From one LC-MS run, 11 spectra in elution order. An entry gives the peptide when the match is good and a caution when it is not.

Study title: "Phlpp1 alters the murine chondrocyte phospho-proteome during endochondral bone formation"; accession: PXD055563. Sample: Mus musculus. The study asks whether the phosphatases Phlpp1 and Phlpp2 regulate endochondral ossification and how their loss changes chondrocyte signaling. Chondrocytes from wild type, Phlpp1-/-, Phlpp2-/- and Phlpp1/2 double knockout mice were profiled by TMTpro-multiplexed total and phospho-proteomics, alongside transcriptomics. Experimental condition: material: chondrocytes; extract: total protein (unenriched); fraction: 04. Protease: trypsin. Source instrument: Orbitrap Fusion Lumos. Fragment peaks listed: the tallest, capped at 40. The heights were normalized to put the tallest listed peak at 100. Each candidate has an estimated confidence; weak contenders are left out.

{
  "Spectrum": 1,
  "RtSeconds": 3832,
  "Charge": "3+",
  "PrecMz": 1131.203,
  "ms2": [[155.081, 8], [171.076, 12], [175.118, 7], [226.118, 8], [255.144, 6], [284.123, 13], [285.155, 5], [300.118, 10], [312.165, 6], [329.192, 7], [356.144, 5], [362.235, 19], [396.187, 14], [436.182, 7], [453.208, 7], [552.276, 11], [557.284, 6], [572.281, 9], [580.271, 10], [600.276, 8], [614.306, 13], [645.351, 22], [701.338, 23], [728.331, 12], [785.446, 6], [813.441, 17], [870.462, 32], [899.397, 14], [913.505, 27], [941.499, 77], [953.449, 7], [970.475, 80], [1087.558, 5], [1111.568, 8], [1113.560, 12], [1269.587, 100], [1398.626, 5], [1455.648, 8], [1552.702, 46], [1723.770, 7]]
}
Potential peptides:
1) (tmtpro)-GP(ox)P(ox)GPAGAP(ox)GPQGFQGNPGEP(ox)GEP(ox)GVSGPMGPR (confidence 0.70)
Peak assignments: 155.081 = internal-GP, 171.076 = internal-P(ox)G, 175.118 = y1, 226.118 = internal-PQ, 255.144 = y2-17, 284.123 = internal-P(ox)P(ox)G, 300.118 = internal-GEP(ox), 312.165 = y3-17, 329.192 = y3, 362.235 = b1, 396.187 = internal-P(ox)GPQ, 453.208 = internal-P(ox)GPQG, 557.284 = y5, 600.276 = internal-P(ox)GPQGF, 614.306 = y6, 645.351 = b4, 701.338 = y7, 728.331 = y15^2+, 785.446 = a6, 813.441 = b6, 870.462 = b7, 913.505 = a8, 941.499 = b8, 953.449 = y10-17, 970.475 = y10, 1111.568 = b10, 1269.587 = y13, 1398.626 = y14, 1455.648 = y15, 1552.702 = y16, 1723.770 = y18

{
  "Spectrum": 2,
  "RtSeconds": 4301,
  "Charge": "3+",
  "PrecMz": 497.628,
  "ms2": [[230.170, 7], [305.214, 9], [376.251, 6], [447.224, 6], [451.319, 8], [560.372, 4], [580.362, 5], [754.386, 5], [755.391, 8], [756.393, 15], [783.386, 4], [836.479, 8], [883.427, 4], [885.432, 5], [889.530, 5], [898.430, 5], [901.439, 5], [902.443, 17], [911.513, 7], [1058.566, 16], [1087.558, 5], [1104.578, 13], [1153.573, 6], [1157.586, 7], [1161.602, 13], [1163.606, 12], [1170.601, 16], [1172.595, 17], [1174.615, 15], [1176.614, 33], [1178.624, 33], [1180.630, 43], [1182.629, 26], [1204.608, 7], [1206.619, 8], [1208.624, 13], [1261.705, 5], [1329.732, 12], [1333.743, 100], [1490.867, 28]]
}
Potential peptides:
1) (tmtpro)-AALTIDEK(tmtpro) with a sodium ion in place of a proton (+21.982 Da) (unlocalised) (confidence 0.40)
Peak assignments: 305.214 = intact tag, 376.251 = b1, 451.319 = y1, 560.372 = b3, 580.362 = y2, 911.513 = b6, 1490.867 = p

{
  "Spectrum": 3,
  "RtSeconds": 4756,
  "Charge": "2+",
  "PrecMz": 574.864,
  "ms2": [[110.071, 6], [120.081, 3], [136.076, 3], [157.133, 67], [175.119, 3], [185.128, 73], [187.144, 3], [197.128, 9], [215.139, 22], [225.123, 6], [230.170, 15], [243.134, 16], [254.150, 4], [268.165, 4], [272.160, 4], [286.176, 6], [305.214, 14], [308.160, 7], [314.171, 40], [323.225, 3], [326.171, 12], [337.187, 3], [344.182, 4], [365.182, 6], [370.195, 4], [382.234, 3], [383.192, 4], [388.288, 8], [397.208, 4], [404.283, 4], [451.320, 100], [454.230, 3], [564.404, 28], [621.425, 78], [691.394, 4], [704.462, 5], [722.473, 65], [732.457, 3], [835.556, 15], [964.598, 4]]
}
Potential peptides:
1) ALELTGLK(tmtpro) (confidence 0.99)
Calculated mass: 1147.7137 Da; Explained intensity: 86%
Peak assignments: 157.133 = a2, 185.128 = b2, 187.144 = internal-LT-28, 197.128 = internal-LT-18, 215.139 = internal-LT, 225.123 = internal-LE-18, 243.134 = internal-LE, 254.150 = internal-LTG-18, 272.160 = internal-LTG, 286.176 = a3, 305.214 = intact tag, 314.171 = b3, 326.171 = internal-ELT-18, 344.182 = internal-ELT, 451.320 = y1, 564.404 = y2, 621.425 = y3, 704.462 = y4-18, 722.473 = y4, 835.556 = y5, 964.598 = y6

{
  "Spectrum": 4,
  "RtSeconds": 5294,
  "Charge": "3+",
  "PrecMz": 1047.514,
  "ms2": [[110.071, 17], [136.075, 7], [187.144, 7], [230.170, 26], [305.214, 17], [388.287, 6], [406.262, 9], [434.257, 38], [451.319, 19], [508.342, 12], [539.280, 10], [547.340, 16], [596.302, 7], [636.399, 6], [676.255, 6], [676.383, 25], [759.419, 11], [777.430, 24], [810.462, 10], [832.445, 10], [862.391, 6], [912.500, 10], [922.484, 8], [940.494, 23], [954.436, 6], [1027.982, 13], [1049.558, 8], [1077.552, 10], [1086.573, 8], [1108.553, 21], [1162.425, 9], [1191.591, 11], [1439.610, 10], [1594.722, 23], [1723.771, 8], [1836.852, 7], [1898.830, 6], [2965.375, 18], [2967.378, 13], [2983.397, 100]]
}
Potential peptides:
1) (tmtpro)-EIETYHNLLEGGQEDFESSGAGK(tmtpro) + a sodium ion in place of a proton (+21.982 Da) (site open) (confidence 0.90)
Peak assignments: 110.071 = imm. H, 136.075 = imm. Y, 305.214 = intact tag, 406.262 = a1, 434.257 = b1, 451.319 = y1, 508.342 = y2, 539.280 = b6^2+, 547.340 = b2, 596.302 = b7^2+, 636.399 = y4, 676.383 = b3, 759.419 = b4-18, 777.430 = b4, 810.462 = y6, 862.391 = y14^2+, 912.500 = a5, 922.484 = b5-18, 940.494 = b5, 1027.982 = b15^2+, 1049.558 = a6, 1077.552 = b6, 1086.573 = y8, 1191.591 = b7, 1594.722 = y13, 1723.771 = y14, 1836.852 = y15

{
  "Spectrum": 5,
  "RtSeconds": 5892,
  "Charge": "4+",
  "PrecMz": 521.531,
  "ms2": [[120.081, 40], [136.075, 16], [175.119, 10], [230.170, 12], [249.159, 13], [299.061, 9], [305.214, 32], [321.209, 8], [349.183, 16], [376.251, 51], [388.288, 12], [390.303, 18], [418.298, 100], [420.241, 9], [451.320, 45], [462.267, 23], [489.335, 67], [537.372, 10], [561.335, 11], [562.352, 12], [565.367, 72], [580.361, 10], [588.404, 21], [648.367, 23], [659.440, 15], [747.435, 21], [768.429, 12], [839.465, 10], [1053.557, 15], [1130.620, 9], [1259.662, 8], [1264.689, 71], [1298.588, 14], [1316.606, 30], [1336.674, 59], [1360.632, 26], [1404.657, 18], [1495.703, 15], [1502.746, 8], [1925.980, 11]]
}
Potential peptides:
1) (tmtpro)-AIVAIENPADVSVISSR and a calcium ion in place of two protons (+37.947 Da), position not fixed by the fragments (confidence 0.90)
Peak assignments: 175.119 = y1, 305.214 = intact tag, 349.183 = y3, 376.251 = b1, 462.267 = y4, 489.335 = b2, 561.335 = y5, 588.404 = b3, 648.367 = y6, 659.440 = b4, 747.435 = y7, 1053.557 = b7, 1336.674 = b10, 1495.703 = y14

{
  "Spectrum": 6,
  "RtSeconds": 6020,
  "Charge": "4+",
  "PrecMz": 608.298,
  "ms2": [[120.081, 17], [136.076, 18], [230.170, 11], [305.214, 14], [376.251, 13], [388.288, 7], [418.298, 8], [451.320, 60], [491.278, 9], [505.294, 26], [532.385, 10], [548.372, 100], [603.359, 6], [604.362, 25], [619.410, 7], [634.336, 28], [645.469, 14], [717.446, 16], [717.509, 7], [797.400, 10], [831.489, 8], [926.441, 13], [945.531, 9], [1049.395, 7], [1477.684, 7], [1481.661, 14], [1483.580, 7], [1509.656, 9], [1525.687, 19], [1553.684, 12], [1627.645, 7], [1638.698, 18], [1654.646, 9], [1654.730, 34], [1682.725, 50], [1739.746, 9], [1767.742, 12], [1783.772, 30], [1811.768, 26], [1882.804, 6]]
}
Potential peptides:
1) (tmtpro)-AEEYEFLTPMEEAPK(tmtpro), carrying a calcium ion in place of two protons (+37.947 Da) at an undetermined site (confidence 0.90)
Peak assignments: 120.081 = imm. F, 136.076 = imm. Y, 305.214 = intact tag, 376.251 = b1, 451.320 = y1, 505.294 = b2, 548.372 = y2, 619.410 = y3, 634.336 = b3, 797.400 = b4, 1525.687 = a10, 1553.684 = b10, 1654.730 = a11, 1682.725 = b11, 1783.772 = a12, 1811.768 = b12, 1882.804 = b13

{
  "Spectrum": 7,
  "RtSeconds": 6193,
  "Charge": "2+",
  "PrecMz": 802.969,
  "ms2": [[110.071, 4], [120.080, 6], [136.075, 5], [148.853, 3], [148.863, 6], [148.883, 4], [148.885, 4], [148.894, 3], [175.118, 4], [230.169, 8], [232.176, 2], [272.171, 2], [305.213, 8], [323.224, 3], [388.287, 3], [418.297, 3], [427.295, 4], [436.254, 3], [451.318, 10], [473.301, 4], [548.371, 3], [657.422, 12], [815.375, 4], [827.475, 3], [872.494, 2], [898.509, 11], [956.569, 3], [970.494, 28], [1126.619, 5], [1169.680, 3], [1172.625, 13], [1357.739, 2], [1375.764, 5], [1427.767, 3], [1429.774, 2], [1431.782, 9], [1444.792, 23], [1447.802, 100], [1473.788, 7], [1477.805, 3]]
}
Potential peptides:
1) (tmtpro)-MNVLADALK(tmtpro) plus a sodium ion in place of a proton (+21.982 Da), site not determined (confidence 0.40)
Peak assignments: 305.213 = intact tag, 436.254 = b1, 451.318 = y1, 956.569 = y6, 970.494 = b6, 1169.680 = y8

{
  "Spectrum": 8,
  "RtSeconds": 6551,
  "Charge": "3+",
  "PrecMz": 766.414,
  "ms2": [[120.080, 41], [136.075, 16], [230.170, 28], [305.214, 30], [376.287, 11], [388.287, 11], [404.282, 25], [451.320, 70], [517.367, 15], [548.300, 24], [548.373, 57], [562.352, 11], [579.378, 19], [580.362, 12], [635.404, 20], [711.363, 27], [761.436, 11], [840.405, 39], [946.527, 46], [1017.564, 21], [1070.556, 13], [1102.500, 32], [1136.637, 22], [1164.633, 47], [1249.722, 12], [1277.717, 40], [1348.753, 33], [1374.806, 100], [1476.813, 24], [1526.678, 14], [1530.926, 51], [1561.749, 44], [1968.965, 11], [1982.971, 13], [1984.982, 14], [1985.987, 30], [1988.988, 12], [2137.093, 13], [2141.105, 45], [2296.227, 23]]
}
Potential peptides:
1) (tmtpro)-VLVGANFEEVAFDEK(tmtpro) + a sodium ion in place of a proton (+21.982 Da) (site open) (confidence 0.40)
Peak assignments: 120.080 = imm. F, 305.214 = intact tag, 376.287 = a1, 404.282 = b1, 451.320 = y1, 517.367 = b2, 562.352 = y2-18, 580.362 = y2

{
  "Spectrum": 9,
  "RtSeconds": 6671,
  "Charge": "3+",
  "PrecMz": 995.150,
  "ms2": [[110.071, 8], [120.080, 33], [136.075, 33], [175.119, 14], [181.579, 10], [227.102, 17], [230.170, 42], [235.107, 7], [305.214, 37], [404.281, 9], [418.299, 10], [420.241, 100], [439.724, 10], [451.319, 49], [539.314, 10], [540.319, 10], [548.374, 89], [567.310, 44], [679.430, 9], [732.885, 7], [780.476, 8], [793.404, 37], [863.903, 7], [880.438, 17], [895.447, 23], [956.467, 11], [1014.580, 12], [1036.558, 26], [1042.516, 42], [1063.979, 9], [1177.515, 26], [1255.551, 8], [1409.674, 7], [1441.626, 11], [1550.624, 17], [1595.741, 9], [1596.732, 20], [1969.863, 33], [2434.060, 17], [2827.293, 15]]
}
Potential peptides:
1) (tmtpro)-DFPEYTFAIADEEDYATEVK(tmtpro) plus a sodium ion in place of a proton (+21.982 Da), site not determined (confidence 0.90)
Peak assignments: 120.080 = imm. F, 136.075 = imm. Y, 227.102 = internal-PE, 235.107 = internal-YA, 305.214 = intact tag, 420.241 = b1, 451.319 = y1, 539.314 = a2, 567.310 = b2, 679.430 = y3, 780.476 = y4, 793.404 = b4, 956.467 = b5, 1014.580 = y6, 1595.741 = y11, 1969.863 = b14, 2434.060 = b18

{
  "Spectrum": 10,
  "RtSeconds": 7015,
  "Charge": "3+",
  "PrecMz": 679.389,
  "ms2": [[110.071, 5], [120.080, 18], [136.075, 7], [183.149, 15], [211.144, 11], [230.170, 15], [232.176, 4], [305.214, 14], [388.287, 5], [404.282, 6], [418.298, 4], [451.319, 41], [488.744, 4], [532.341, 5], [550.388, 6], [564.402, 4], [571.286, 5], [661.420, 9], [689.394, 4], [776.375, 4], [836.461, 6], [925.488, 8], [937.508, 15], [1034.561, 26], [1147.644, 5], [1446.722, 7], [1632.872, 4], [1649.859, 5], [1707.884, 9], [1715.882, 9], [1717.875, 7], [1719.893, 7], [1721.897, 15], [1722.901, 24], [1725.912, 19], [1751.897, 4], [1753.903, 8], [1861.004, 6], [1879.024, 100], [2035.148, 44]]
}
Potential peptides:
1) (tmtpro)-VESLQEEIAFLK(tmtpro) with a sodium ion in place of a proton (+21.982 Da); the site is not settled (confidence 0.40)
Peak assignments: 120.080 = imm. F, 305.214 = intact tag, 404.282 = b1, 451.319 = y1, 564.402 = y2, 1632.872 = y11

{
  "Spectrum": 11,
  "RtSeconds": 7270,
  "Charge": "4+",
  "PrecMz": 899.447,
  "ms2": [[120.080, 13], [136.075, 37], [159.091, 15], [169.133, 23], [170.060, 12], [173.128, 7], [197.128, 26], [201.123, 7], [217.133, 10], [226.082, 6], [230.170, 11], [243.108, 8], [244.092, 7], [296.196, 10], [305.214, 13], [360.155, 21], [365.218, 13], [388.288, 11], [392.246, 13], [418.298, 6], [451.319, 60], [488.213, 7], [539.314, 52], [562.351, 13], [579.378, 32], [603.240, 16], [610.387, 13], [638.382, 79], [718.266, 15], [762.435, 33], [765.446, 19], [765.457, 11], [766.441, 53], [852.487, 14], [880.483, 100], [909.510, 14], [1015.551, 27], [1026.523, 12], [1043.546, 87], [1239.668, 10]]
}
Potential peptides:
1) (tmtpro)-SFVQNYPVVSIEDPFDQDDWGAW(ox)QK(tmtpro) (confidence 0.25)
Peak assignments: 120.080 = imm. F, 136.075 = imm. Y, 159.091 = imm. W, 169.133 = internal-PV-28, 173.128 = internal-SI-28, 197.128 = internal-PV, 201.123 = internal-SI, 243.108 = internal-QN, 244.092 = internal-DQ, 296.196 = internal-PVV, 305.214 = intact tag, 360.155 = internal-DPF, 392.246 = b1, 451.319 = y1, 488.213 = internal-PFDQ, 539.314 = b2, 562.351 = y2-17, 579.378 = y2, 603.240 = internal-PFDQD, 610.387 = a3, 638.382 = b3, 718.266 = internal-PFDQDD, 766.441 = b4, 852.487 = y4, 880.483 = b5, 909.510 = y5, 1015.551 = a6, 1026.523 = b6-17, 1043.546 = b6, 1239.668 = b8